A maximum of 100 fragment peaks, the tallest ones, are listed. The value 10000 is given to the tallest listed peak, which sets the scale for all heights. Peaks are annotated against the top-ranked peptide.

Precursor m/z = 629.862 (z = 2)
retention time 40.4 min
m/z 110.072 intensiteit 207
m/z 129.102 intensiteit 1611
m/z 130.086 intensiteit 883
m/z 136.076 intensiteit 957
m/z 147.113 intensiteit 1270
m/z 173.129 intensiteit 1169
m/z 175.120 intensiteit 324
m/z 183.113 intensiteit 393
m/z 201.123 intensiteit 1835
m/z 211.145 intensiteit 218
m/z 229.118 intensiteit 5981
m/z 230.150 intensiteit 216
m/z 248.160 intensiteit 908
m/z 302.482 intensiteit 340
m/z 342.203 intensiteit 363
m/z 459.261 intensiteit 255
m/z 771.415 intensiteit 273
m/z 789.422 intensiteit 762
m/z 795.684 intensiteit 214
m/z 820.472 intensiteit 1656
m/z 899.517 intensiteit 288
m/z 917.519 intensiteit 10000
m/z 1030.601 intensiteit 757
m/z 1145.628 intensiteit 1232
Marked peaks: 917.52 y8, 229.12 b2, 201.12 a2, 820.47 y7, 129.10 y1-H2O, 147.11 y1, 1145.63 y10, 136.08 immonium Y, 248.16 y2, 130.09 y1-NH3, 1030.60 y9, 342.20 b3, 899.52 y8-H2O, 459.26 y8^2, 211.15 int(LP), 230.15 y2-H2O
Peptide: IDLPGYRPVTK 98%
Explained intensity: 89%
Order not fixed by the main ion series: G5-V9

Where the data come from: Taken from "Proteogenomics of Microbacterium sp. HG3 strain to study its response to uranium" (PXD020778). Sample species: Microbacterium sp. Sample details: strain: HG3. Peptides were generated by digestion with trypsin. MS/MS acquired on Q Exactive HF.